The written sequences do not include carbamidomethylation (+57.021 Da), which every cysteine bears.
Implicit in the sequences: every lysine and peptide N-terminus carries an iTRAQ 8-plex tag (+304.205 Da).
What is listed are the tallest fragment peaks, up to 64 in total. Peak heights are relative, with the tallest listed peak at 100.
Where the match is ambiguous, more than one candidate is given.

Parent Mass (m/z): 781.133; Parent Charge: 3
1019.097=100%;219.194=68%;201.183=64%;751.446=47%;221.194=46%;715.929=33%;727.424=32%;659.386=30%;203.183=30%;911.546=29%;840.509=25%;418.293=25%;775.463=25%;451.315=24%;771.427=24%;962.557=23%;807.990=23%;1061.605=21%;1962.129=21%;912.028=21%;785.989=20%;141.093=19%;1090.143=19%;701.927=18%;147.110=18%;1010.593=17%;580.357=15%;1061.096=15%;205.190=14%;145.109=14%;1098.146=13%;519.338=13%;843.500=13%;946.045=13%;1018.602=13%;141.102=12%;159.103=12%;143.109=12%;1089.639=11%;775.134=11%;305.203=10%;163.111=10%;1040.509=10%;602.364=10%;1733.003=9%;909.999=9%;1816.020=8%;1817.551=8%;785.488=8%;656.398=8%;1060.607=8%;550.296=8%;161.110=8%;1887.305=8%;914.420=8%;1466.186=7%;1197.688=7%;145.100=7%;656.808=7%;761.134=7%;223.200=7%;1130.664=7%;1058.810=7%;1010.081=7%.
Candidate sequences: {"LTHDKNIALFEK": "firm, 99%"}
PTMs: only the fixed ones
Formula: C86[13C]21H177N26[15N]3O28
Matched intensity: 39%
Bonds covered: 11 of 11
Order not shown by the fragments: none
What each peak is: 418.293 = b1, 451.315 = y1, 519.338 = b2, 580.357 = y2, 602.364 = b5++, 656.398 = b3, 659.386 = b6++, 715.929 = b7++, 727.424 = y3, 751.446 = b8++, 771.427 = b4, 775.134 = precursor-H2O+++, 775.463 = precursor-NH3+++, 785.989 = y8++, 807.990 = b9++, 840.509 = y4, 843.500 = y9++, 911.546 = y5, 912.028 = y10++, 946.045 = b11++, 962.557 = y11++

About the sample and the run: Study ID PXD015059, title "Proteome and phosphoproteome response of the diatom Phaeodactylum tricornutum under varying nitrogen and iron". Source species: Phaeodactylum tricornutum. The sample: material: cells; fraction: fraction 3. Acquisition instrument: LTQ Orbitrap Velos.